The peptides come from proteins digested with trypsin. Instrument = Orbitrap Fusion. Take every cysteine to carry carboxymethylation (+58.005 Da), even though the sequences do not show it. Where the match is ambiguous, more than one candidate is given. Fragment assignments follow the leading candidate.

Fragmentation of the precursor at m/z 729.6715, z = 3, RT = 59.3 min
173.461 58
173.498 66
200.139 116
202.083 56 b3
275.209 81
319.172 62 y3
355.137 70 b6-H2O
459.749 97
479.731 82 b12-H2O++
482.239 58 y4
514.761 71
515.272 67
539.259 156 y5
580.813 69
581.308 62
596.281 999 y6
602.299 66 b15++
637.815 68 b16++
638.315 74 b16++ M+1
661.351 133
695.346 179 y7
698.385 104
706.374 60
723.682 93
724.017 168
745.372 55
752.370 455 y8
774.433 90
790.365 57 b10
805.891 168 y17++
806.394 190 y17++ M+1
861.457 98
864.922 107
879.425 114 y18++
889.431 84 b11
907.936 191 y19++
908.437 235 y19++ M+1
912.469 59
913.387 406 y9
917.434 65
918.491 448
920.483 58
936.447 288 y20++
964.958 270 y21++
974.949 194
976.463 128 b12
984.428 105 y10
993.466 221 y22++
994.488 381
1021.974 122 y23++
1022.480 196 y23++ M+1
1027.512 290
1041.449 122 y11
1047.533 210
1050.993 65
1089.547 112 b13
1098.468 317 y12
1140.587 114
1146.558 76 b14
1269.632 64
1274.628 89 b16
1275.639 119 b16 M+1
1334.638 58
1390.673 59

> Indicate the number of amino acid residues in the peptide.
A total of 25 residues.

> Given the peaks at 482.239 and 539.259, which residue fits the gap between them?
The step is 57.020; glycine (G) has residue mass 57.021 and matches it.

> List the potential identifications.
1) SGGGGGGFGRVSLGGACGVGGYGSR, 99%

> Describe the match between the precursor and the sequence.
The theoretical m/z is 729.6714, which gives an error of +0.2 ppm.

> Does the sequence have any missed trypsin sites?
1; cleavage was missed after R10.

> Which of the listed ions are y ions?
y3, y4, y5, y6, y7, y8, y9, y10, y11, y12, y17, y18, y19, y20, y21, y22 and y23.